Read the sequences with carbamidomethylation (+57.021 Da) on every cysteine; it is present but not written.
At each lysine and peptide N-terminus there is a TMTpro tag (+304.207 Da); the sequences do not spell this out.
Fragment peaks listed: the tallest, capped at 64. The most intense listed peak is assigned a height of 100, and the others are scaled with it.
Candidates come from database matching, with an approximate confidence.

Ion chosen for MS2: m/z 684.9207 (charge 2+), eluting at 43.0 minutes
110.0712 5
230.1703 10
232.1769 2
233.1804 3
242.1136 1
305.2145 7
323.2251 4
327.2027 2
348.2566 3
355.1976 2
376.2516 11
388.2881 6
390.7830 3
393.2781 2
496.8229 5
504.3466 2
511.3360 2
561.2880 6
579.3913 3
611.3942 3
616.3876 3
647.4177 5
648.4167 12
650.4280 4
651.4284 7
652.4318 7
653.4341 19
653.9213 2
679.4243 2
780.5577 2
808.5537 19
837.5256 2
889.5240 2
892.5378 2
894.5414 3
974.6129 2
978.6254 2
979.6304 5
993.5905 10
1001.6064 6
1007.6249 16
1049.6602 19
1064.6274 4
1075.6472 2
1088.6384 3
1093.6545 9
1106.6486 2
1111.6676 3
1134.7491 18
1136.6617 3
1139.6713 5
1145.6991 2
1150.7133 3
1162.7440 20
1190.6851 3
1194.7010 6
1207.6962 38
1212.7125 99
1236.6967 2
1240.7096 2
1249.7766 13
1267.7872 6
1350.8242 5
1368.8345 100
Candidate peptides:
1) AKPSGIST | 99%
Monoisotopic mass: 1367.8270 Da
Precursor error: -0.1 ppm
Matched intensity: 40%
Source protein: IQ motif and Sec7 domain ArfGEF 1 (Iqsec1, A0ABK0M7V6)
Taxon: Rattus norvegicus
Specificity: one end was not made by the enzyme
What each peak is: tag ion at 305.2145, a1 at 348.2566, b1 at 376.2516, b4(2+) at 496.8229, y6 at 561.2880, b7-H2O(2+) at 616.3876, a2 at 780.5577, b2 at 808.5537, y7 at 993.5905, b5 at 1049.6602, a6 at 1134.7491, b6 at 1162.7440, b7 at 1249.7766, p at 1368.8345

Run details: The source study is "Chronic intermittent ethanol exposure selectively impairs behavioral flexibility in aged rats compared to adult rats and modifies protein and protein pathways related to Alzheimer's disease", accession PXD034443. Sample species: Rattus norvegicus. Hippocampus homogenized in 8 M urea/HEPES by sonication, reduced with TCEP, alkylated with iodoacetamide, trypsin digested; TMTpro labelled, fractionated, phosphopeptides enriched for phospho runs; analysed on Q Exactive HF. Sample conditions: material: hippocampus; time: young adult (8 weeks old at start); tmt mix: ethanol gavage and water gavage rats; fraction: 10. Protease for the digest: trypsin. The data come from Q Exactive HF.